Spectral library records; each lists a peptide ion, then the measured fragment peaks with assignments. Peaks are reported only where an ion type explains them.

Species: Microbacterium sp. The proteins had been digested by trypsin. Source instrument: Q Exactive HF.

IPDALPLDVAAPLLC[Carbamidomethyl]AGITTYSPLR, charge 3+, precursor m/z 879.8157
- 183.15   54 (a2)
- 211.14   55 (b2)
- 289.10   13 (C[Carbamidomethyl]AG internal)
- 324.23   17 (LPL internal)
- 326.17   16 (b3)
- 385.26   38 (y3)
- 472.29   51 (y4)
- 510.29   13 (b5)
- 635.35   46 (y5)
- 736.40   23 (y6)
- 835.45   39 (b8)
- 837.45   100 (y7)
- 950.53   17 (y8)
- 1005.56   16 (b10)
- 1007.55   77 (y9)
- 1076.60   87 (b11)
- 1078.59   52 (y10)
- 1238.61   51 (y11)
Confidence in the match: 0.99

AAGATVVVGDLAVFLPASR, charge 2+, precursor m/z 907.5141
- 143.08   6 (b2)
- 175.12   14 (y1)
- 200.10   19 (b3)
- 354.18   28 (b5-H2O)
- 372.19   5 (b5)
- 430.24   51 (y4)
- 453.24   41 (b6-H2O)
- 471.26   17 (b6)
- 543.33   17 (y5)
- 552.31   26 (b7-H2O)
- 570.32   12 (b7)
- 690.40   28 (y6)
- 789.45   19 (y7)
- 860.50   22 (y8)
- 973.59   28 (y9)
- 1088.60   19 (y10)
- 1145.63   100 (y11)
- 1244.70   87 (y12)
- 1343.77   76 (y13)
- 1442.83   20 (y14)
- 1543.89   6 (y15)
Confidence in the match: 0.99

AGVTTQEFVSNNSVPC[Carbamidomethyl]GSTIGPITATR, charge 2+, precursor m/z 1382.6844
- 230.11   2 (TQ internal)
- 276.17   2 (y2)
- 329.18   2 (b4)
- 347.21   6 (y3)
- 448.25   9 (y4)
- 558.28   2 (b6)
- 658.39   8 (y6)
- 687.33   3 (b7)
- 715.41   26 (y7)
- 816.39   6 (b8-H2O)
- 828.50   3 (y8)
- 834.40   8 (b8)
- 929.54   4 (y9)
- 933.47   6 (b9)
- 1002.49   2 (b10-H2O)
- 1020.49   2 (b10)
- 1073.60   3 (y11)
- 1330.68   100 (y13)
- 1417.66   3 (b14-NH3)
- 1429.75   7 (y14)
- 1516.79   6 (y15)
- 1517.78   6 (y15 M+1)
- 1744.87   3 (y17)
- 1831.92   18 (y18)
- 1930.99   6 (y19)
Confidence in the match: 0.99

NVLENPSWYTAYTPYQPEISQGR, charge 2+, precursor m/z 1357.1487
- 186.12   22 (a2)
- 214.12   22 (b2)
- 232.14   9 (y2)
- 327.20   20 (b3)
- 357.18   10 (LEN internal)
- 447.23   21 (y4)
- 456.24   7 (b4)
- 570.28   6 (b5)
- 786.41   54 (y7)
- 914.46   10 (y8)
- 1174.58   100 (y10)
- 1275.62   50 (b11)
- 1438.69   33 (b12)
- 1509.74   28 (y13)
- 1610.77   44 (y14)
- 1773.85   42 (y15)
- 1959.94   16 (y16)
- 2144.02   26 (y18)
Confidence in the match: 0.99

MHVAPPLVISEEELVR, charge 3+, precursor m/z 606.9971
- 175.12   42 (y1)
- 201.12   15 (IS internal)
- 269.11   15 (b2)
- 274.19   17 (y2)
- 368.18   17 (b3)
- 387.27   11 (y3)
- 407.27   16 (PPLV internal)
- 439.21   31 (b4)
- 516.31   18 (y4)
- 536.26   22 (b5)
- 645.36   26 (y5)
- 718.40   9 (a7)
- 746.40   60 (b7)
- 774.40   33 (y6)
- 845.47   43 (b8)
- 861.43   100 (y7)
- 974.51   50 (y8)
- 1073.57   12 (y9)
Confidence in the match: 0.99